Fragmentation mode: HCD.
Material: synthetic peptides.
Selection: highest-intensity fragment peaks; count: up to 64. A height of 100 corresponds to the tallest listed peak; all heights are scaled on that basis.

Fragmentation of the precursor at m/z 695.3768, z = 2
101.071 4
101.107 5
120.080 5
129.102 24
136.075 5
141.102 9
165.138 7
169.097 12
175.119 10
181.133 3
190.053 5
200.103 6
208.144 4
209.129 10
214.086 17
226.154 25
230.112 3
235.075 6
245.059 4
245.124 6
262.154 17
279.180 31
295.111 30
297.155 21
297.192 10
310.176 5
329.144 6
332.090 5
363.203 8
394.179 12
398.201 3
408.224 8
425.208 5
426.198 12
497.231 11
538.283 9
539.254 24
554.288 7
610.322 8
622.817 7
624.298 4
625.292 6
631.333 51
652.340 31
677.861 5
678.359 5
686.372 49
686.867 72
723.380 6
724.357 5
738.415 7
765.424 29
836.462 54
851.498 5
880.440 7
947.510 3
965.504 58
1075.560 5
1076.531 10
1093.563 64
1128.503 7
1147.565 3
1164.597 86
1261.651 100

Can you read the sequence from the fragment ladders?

The neutral mass is 1388.739 Da for the 2+ precursor at m/z 695.3768.

y series, reading in from the C-terminus, initial value water plus a proton (19.018):
y1 175.119: +156.101 = R
y2 262.154: +87.035 = S
y3 425.208: +163.054 = Y
y4 539.254: +114.046 = N
y5 652.340: +113.086 = L/I
y6 765.424: +113.084 = L/I
y7 836.462: +71.038 = A
y8 965.504: +129.042 = E
y9 1093.563: +128.059 = Q
y10 1164.597: +71.034 = A
y11 1261.651: +97.054 = P
Beyond the last y ion, up to the whole peptide (MH+): 128.10 = K

Take a proton (1.007) as the start and read the b series from the N-terminus:
b2 226.154: +225.147 = a gap consistent with K + P
b3 297.192: +71.038 = A
b5 554.288: +257.096 = a gap consistent with C(+57.02) + P, or E + Q
b7 738.415: +184.127 = a gap consistent with A + L/I
b8 851.498: +113.083 = L/I

The assignment is KPAQEALINYSR, and calculation gives its mass as 1388.741 Da. Caveat: nothing in these steps tells L from I.

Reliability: 99%
Ions assigned: 1261.651 [y11], 1164.597 [y10], 686.867 [precursor-NH3^2], 1093.563 [y9], 965.504 [y8], 836.462 [y7], 631.333 [y11^2], 686.372 [precursor-H2O^2], 652.340 [y5], 279.180 [b3-H2O], 765.424 [y6], 226.154 [b2], 539.254 [y4], 297.155 [int. PAQ], 262.154 [y2], 426.198 [int. PAQE], 169.097 [int. PA], 497.231 [int. PAQEA], 209.129 [b2-NH3], 1076.531 [y9-NH3], 297.192 [b3], 175.119 [y1], 538.283 [y9-H2O^2], 141.102 [int. PA-CO], 610.322 [int. PAQEAL], 408.224 [b4-NH3], 738.415 [b7], 554.288 [b5], 622.817 [y11-NH3^2], 245.124 [y2-NH3], 200.103 [int. AQ], 329.144 [int. AQE], 101.107 [a1], 851.498 [b8], 1075.560 [y9-H2O], 136.075 [imm Y], 425.208 [y3], 101.071 [imm Q], 208.144 [b2-H2O], 1147.565 [y10-NH3]